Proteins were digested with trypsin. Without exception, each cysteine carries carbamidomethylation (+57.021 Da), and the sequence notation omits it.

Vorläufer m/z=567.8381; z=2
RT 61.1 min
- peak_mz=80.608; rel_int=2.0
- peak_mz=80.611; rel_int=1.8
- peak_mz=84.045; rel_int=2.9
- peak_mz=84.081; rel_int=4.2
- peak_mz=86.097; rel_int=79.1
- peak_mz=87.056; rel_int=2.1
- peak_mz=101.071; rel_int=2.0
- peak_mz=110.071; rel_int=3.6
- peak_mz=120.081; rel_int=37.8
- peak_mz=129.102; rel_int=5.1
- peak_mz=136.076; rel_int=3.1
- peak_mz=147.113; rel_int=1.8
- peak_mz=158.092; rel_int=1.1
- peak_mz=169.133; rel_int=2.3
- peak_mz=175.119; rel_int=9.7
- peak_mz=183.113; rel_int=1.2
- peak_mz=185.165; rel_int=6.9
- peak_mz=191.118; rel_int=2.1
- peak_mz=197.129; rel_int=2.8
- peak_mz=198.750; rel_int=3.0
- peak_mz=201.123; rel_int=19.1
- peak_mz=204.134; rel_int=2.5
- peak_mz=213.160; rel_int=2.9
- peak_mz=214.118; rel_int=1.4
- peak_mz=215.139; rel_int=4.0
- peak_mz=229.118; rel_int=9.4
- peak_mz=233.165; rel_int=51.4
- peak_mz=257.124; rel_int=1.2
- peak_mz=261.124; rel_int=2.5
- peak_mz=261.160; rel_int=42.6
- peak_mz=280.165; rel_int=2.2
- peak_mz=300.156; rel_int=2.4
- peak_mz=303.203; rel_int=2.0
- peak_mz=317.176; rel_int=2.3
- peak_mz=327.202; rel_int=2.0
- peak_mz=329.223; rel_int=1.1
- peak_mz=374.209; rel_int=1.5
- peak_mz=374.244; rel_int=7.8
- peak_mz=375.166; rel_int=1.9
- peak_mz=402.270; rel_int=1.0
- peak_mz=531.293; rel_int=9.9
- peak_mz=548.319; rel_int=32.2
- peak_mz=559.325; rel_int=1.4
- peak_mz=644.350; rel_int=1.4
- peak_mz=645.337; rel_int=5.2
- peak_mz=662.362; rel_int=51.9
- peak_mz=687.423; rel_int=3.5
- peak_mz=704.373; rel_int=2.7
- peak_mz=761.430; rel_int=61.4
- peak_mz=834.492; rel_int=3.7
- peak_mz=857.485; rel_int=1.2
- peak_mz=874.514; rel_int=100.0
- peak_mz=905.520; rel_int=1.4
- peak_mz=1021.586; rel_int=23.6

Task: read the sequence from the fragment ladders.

The precursor appears at m/z 567.8381 with charge 2+; its neutral mass is 1133.662 Da.

Reading the y ions from the C-terminus, with water plus a proton (19.018) as the start:
y1 175.119: +156.101 = R
y 548.319: +373.200 = a stretch that the mass alone does not identify
y 662.362: +114.043 = N
y 761.430: +99.068 = V
y 874.514: +113.084 = L/I
y 1021.586: +147.072 = F
Gap between the last y ion and the whole peptide (MH+): 113.08 = L/I

We read the b series from the N-terminus, starting from a proton (1.007):
b2 261.160: +260.153 = a gap consistent with F + L/I
b3 374.244: +113.084 = L/I

These singly charged ions give only part of the sequence: LFLVN[373.200]R. Leu and Ile weigh the same, so both are written L.

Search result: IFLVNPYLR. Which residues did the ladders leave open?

373.200 = PYL (calculated 373.200)
Calculated mass 1133.660 Da; observed 1133.662 Da.

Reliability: confident, 99%
Matched peaks:
* 86.097 = immonium L/I
* 87.056 = immonium N
* 120.081 = immonium F
* 136.076 = immonium Y
* 158.092 = y1-NH3
* 175.119 = y1
* 185.165 = internal LV-CO
* 213.160 = internal LV
* 214.118 = internal VN
* 233.165 = a2
* 261.124 = internal PY
* 261.160 = b2
* 327.202 = internal LVN
* 374.209 = internal PYL
* 374.244 = b3
* 375.166 = internal NPY
* 531.293 = y4-NH3
* 548.319 = y4
* 559.325 = precursor-NH3++
* 645.337 = y5-NH3
* 662.362 = y5
* 761.430 = y6
* 857.485 = y7-NH3
* 874.514 = y7
* 1021.586 = y8